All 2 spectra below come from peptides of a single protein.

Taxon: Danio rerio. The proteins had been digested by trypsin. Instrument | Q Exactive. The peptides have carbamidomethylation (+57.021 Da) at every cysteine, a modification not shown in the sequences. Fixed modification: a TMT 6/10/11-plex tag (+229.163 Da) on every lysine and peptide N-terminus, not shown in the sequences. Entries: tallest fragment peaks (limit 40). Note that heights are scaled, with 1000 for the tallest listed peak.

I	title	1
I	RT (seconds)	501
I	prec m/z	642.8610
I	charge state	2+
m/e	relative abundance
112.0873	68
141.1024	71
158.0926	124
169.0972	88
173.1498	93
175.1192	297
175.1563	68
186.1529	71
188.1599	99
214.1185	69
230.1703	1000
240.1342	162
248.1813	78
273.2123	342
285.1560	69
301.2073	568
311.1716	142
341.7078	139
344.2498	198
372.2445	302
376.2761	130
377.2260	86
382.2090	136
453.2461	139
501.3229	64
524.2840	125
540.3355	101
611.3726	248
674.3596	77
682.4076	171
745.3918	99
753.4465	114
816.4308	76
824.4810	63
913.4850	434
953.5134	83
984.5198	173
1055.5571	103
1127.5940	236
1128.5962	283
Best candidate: AAPAAAAAAASGR
Probability correct: 99%
Peaks accounted for: 112.09 imm(R-NH3), 141.10 internal AP-CO, 158.09 y1-NH3, 169.10 internal AP, 175.12 y1, 214.12 internal AAA, 230.17 cleaved tag, 240.13 internal APA, 273.21 a1, 285.16 internal AAAA, 301.21 b1, 311.17 internal APAA, 344.25 a2, 372.24 b2, 382.21 internal PAAAA, 453.25 internal PAAAAA, 540.34 b4, 611.37 b5, 674.36 y8, 682.41 b6, 745.39 y9, 753.45 b7, 816.43 y10, 824.48 b8, 913.49 y11, 984.52 y12

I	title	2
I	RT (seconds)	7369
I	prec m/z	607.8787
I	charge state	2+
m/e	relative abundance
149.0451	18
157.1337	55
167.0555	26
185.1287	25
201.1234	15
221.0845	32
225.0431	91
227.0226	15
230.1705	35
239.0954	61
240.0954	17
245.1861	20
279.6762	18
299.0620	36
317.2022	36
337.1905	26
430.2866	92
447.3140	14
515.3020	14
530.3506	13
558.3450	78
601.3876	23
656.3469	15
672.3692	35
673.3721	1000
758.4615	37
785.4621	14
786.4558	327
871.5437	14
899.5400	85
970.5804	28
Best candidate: SLQDIIAIL
Probability correct: 99%
Peaks accounted for: 157.13 internal IA-CO, 185.13 internal IA, 230.17 cleaved tag, 245.19 y2, 317.20 b1, 430.29 b2, 530.35 a3, 558.35 b3, 656.35 b4-NH3, 673.37 b4, 758.46 a5, 786.46 b5, 871.54 a6, 899.54 b6, 970.58 b7

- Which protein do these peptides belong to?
  ATP synthase subunit beta (atp5f1b, A8WGC6).

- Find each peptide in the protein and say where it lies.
  AAPAAAAAAASGR (39-51), SLQDIIAIL (422-430).

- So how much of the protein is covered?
  22 of 517 residues, which is 4%.